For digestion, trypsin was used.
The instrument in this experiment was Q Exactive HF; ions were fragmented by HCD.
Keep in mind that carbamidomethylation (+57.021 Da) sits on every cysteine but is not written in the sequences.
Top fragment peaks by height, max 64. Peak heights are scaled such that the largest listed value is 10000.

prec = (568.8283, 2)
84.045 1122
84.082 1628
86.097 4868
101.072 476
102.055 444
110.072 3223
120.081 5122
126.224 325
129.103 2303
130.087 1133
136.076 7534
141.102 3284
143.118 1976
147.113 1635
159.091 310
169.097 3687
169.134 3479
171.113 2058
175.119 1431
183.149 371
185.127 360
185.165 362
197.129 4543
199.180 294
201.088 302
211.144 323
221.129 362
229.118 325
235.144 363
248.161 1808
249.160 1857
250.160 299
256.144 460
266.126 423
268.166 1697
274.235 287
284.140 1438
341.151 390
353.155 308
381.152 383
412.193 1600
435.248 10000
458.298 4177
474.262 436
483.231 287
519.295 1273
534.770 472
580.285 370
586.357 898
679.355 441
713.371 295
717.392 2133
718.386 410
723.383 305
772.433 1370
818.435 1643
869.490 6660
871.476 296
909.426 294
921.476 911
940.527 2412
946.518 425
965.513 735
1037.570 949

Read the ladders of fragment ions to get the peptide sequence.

The precursor's neutral mass is 1135.642 Da, given m/z 568.8283 and charge 2+.

y ions: C-terminus first, starting mass water plus a proton (19.018):
y1 147.113: +128.095 = K
y2 248.161: +101.048 = T
y4 458.298: +210.137 = maybe L/I + P; order not shown
y5 586.357: +128.059 = Q
y6 772.433: +186.076 = W
y7 869.490: +97.057 = P
y8 940.527: +71.037 = A
y9 1037.570: +97.043 = P
Gap from the last y ion to MH+: 99.08 = V

The b ladder begins at 1.007 (a proton) and is read from the N-terminus:
b2 197.129: +196.122 = maybe P + V; order not shown
b3 268.166: +71.037 = A
b? 679.355: +411.189 = a gap, left open

Result: VPAPWQ{210.137}TK, incomplete where a mass is shown.

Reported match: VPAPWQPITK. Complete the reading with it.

Gap 210.137 -> PI (210.137)
Its calculated mass is 1135.639 Da, and the precursor gives 1135.642.

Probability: 99%
Assignments: 147.113 (y1), 248.161 (y2), 458.298 (y4), 586.357 (y5), 772.433 (y6), 869.490 (y7), 435.248 (y7(2+)), 940.527 (y8), 1037.570 (y9), 519.295 (y9(2+)), 197.129 (b2), 268.166 (b3), 679.355 (b6), 129.103 (y1-H2O), 130.087 (y1-NH3), 871.476 (b8-H2O), 169.134 (a2), 141.102 (int(PA-CO)), 169.097 (int(PA)), 183.149 (int(PI-CO)), 211.144 (int(PI)), 256.144 (int(PW-CO)), 284.140 (int(PW)), 580.285 (int(PAPWQ)), 723.383 (int(PWQPIT)), 84.045 (Q-NH3 immonium), 84.082 (K-NH3 immonium), 86.097 (L/I immonium), 101.072 (Q immonium), 159.091 (W immonium)